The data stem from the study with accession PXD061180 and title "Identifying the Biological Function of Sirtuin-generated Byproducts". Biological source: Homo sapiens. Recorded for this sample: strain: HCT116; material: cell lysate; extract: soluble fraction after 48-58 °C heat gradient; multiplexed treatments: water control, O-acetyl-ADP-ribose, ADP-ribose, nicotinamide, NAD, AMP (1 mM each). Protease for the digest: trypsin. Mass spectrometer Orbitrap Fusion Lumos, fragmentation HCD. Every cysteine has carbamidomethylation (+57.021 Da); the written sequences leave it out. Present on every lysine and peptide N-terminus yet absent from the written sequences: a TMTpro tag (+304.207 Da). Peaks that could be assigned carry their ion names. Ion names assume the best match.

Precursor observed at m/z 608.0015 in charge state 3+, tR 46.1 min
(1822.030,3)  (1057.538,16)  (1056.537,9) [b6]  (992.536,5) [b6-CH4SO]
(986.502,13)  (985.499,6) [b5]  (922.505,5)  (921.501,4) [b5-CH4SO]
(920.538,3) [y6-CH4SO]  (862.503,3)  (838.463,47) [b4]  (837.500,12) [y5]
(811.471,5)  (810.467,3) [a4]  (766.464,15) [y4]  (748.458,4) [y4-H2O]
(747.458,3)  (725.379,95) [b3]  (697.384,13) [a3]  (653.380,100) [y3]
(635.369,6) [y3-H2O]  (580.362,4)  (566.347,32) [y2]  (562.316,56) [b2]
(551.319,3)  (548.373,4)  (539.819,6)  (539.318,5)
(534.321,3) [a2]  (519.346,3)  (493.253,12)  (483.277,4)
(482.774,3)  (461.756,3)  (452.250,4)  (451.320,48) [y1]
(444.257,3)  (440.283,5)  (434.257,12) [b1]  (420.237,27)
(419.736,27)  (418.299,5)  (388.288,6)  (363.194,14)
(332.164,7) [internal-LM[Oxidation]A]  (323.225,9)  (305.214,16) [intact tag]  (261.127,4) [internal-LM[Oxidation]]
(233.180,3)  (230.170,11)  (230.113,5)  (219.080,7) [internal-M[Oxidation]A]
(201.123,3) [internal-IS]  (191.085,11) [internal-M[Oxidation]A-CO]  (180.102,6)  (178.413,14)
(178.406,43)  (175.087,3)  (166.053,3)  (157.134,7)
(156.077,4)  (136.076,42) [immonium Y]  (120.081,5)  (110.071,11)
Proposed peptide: EQYLM[Oxidation]AISDK
Confidence in the match: very strong, 99%
PTMs: oxidation on M5
Molecular formula: C68[13C]14H134N14[15N]4O25S
Calculated monoisotopic mass: 1820.9839 Da
Precursor mass error: -0.7 ppm
Explained intensity: 65%
Bond coverage: 9 of 9
Protein: Golgin subfamily B member 1 (GOLGB1, Q14789)
Position in protein: 2968-2977
Protein's organism: Homo sapiens
Order not shown by the fragments: none